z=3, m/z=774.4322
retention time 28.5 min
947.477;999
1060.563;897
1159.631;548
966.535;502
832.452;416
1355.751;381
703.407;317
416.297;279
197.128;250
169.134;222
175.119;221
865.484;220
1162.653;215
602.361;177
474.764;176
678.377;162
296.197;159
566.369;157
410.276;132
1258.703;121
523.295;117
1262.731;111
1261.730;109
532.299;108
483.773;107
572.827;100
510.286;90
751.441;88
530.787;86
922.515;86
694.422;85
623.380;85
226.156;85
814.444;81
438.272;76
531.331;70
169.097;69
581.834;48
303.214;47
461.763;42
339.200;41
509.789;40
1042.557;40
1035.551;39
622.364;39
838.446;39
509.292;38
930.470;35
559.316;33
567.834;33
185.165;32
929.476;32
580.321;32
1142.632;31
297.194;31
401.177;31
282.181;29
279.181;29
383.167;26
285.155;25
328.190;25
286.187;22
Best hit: KPAIGVGAGNTPVVIDETADIKR (firm, 99%)
Calculated mass: 2320.2751 Da; Precursor error: -0.1 ppm; Explained intensity: 91%; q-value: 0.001; Neutral mass: 2320.275 Da; Stretches of unproven order: K1-P2, G5-V6
Assignments: y1 at 175.119; y2 at 303.214; y3 at 416.297; y4 at 531.331; y5 at 602.361; y6 at 703.407; y7 at 832.452; y8 at 947.477; y9 at 1060.563; y9^2 at 530.787; y10 at 1159.631; y10^2 at 580.321; y11 at 1258.703; y12 at 1355.751; y12^2 at 678.377; y15^2 at 814.444; b2 at 226.156; b3 at 297.194; b4 at 410.276; b6 at 566.369; b7 at 623.380; b8 at 694.422; b9 at 751.441; b10 at 865.484; b11 at 966.535; b11^2 at 483.773; b12^2 at 532.299; b13 at 1162.653; b13^2 at 581.834; b14 at 1261.730; y2-NH3 at 286.187; y8-H2O at 929.476; y9-H2O at 1042.557; b3-H2O at 279.181; b4-NH3^2 at 197.128; b8-NH3^2 at 339.200; b11-H2O^2 at 474.764; b12-H2O^2 at 523.295; b13-H2O^2 at 572.827; b14-H2O^2 at 622.364; internal-PA at 169.097; internal-PAI at 282.181; internal-GVGA at 285.155; internal-PVV at 296.197; internal-PAIGV at 438.272; b14 13C at 1262.731

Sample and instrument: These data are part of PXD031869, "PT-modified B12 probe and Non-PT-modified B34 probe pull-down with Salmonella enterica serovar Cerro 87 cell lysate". The sample was sourced from Salmonella enterica subsp. enterica serovar Cerro. Experimental condition: strain: Cerro 87; material: cell lysate pull-down; medium: LB; treatment: PT-modified DNA probe B12 pull-down. The peptides result from digestion with trypsin. The peptides were measured on Q Exactive.